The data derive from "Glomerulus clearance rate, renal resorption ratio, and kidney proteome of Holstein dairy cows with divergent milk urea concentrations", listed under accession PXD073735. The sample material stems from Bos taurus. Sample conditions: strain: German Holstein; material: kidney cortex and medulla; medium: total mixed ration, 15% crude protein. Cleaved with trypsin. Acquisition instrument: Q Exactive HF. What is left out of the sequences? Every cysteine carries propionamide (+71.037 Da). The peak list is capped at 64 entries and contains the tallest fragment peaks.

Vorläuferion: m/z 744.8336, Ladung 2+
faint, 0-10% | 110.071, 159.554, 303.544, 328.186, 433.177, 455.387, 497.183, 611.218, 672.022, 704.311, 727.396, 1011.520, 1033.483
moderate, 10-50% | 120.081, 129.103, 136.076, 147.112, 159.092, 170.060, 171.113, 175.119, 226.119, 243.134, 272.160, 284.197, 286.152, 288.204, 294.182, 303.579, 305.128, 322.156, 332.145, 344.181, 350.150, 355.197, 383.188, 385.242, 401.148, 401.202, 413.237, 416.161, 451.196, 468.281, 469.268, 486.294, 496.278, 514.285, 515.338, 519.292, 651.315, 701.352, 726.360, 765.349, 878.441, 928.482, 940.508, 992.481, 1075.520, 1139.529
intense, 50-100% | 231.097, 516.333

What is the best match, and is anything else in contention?
1. WYM(ox)NLNSLM(ox)ER [0.99]

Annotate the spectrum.
136.076: Y immonium
159.092: W immonium
175.119: y1+
286.152: y2-H2O+
322.156: a2+
332.145: b2-H2O+
350.150: b2+
383.188: y6++
451.196: y3+
497.183: b3+
611.218: b4+
651.315: y5+
701.352: y6-CH4SO+
765.349: y6+
878.441: y7+
928.482: y8-CH4SO+
992.481: y8+
1075.520: y9-CH4SO+
1139.529: y9+

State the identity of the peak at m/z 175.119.
You are looking at y1+ at m/z 175.119, which corresponds to the last residue (R), charge 1+.

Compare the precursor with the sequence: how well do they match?
Computed m/z 744.8341, giving -0.7 ppm error.

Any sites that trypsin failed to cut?
No missed cleavages.

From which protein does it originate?
ENDOD1 protein (ENDOD1, A7YY77), residues 174 to 184.